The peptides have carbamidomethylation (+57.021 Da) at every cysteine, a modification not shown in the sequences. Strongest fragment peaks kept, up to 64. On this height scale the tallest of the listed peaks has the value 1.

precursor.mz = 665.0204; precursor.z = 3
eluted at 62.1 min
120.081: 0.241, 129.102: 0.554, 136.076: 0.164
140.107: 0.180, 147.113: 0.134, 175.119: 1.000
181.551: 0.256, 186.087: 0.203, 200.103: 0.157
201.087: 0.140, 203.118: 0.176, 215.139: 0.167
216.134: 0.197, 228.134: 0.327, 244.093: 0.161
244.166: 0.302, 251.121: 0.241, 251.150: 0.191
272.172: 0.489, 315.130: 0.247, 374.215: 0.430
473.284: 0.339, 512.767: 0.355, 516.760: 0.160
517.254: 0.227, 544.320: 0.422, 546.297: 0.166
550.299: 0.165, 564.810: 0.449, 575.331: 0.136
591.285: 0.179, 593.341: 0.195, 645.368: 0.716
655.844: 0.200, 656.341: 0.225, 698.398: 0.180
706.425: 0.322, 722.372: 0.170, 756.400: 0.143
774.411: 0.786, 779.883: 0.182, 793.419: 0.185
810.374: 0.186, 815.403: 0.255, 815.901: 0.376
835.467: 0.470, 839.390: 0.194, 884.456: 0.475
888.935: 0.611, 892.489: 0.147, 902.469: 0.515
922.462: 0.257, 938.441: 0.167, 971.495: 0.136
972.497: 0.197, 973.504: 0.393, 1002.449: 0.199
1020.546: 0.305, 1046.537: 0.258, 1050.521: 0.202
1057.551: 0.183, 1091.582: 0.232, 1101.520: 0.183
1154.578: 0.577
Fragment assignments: 175.119: y1, 374.215: y3, 473.284: y4, 544.320: y5, 645.368: y6, 774.411: y7, 902.469: y8, 973.504: y9, 251.150: b2, 593.341: b5, 706.425: b6, 835.467: b7, 892.489: b8, 1020.546: b9, 1091.582: b10, 546.297: b10^2+, 756.400: y7-H2O, 884.456: y8-H2O, 575.331: b5-H2O, 186.087: int GQ, 200.103: int QA, 215.139: int TL, 315.130: int EGQ
Peptide call: LHGK(+56.03)TLEGQAQETAVAQR (probable, 90%)
PTMs: propionylation on K4; Formula: C84H141N27O29; Share of listed intensity explained: 44%; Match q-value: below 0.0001; Protein: Protein AHNAK2 (AHNAK2, Q8IVF2); Protein's organism: Homo sapiens; Order not shown by the fragments: L1-H2, G3-T5, A16-Q17

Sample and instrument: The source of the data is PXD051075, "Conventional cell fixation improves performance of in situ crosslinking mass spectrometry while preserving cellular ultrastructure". The study's record names Escherichia coli and Homo sapiens. Conditions of this sample: strain: A549; material: cells; treatment: 4% formaldehyde fixation; dose: 1 mM labeling reagent; time: 30 min labeling; medium: Ham's F-12K with 10% FBS. The proteins had been digested by trypsin. MS instrument: Orbitrap Eclipse | fragmentation: HCD.